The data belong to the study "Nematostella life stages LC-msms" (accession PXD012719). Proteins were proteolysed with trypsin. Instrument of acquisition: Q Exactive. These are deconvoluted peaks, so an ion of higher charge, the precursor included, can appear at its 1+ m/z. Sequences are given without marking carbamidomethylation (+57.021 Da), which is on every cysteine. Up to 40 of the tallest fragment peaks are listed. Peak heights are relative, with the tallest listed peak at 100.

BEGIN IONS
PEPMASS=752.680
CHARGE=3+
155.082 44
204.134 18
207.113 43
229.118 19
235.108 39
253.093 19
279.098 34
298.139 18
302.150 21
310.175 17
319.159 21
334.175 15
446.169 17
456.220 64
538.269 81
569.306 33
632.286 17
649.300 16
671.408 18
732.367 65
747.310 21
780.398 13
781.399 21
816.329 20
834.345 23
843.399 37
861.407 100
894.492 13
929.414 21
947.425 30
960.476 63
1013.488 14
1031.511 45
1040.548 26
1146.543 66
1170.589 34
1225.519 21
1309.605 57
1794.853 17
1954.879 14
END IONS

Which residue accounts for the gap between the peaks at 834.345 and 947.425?
Subtraction gives 113.080, which matches the residue mass of leucine or isoleucine (L/I) (113.084).

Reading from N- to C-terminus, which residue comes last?
Lysine (K)

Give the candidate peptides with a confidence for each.
GPFCGLDSIYDAVEYLHDGK [very high]

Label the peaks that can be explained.
ion	m/z
y2	204.134
y3	319.159
y4	456.220
y5	569.306
y6	732.367
y7	861.407
y8	960.476
y9	1031.511
y10	1146.543
y11	1309.605
y16	1794.853
y17	1954.879
b2	155.082
b3	302.150
b6	632.286
b7	747.310
b8	834.345
b9	947.425
b11	1225.519
y7-H2O	843.399
b8-H2O	816.329
b9-H2O	929.414
internal-LD	229.118
internal-HD	253.093
internal-YD	279.098
internal-CGLD	446.169

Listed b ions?
b2, b3, b6, b7, b8, b9 and b11.